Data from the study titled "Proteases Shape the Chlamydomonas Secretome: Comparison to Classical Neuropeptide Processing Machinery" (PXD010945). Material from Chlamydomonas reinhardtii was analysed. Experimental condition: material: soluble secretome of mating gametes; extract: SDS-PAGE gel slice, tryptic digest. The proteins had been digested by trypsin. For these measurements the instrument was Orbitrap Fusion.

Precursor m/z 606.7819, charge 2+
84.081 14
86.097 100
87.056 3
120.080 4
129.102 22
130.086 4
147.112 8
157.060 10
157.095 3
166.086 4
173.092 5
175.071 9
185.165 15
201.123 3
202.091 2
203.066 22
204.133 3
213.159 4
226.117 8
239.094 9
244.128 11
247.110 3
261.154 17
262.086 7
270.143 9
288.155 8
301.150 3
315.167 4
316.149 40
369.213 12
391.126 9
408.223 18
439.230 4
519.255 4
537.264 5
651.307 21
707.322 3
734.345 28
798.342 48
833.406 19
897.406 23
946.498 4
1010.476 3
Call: SDLVM(ox)NEFNK (confidence 99%)
Calculated mass: 1211.5492 Da
Error: +0.0 ppm
Explained intensity: 81%
Taxon: Chlamydomonas reinhardtii
Measured neutral mass: 1211.549 Da
Order taken from the database: S1-D2
Annotated peaks: {"86.097": "imm L/I", "798.342": "y6", "316.149": "b3", "734.345": "y6-CH4SO", "897.406": "y7", "203.066": "b2", "129.102": "y1-H2O", "651.307": "y5", "408.223": "y3", "261.154": "y2", "185.165": "int(LV-CO)", "84.081": "imm K-NH3", "244.128": "y2-NH3", "175.071": "a2", "391.126": "int(M(ox)NE)", "147.112": "y1", "288.155": "a3", "262.086": "int(M(ox)N)", "537.264": "y4", "130.086": "y1-NH3", "519.255": "y4-H2O", "120.080": "imm F", "946.498": "y8-CH4SO", "213.159": "int(LV)", "87.056": "imm N", "247.110": "int(VM(ox))"}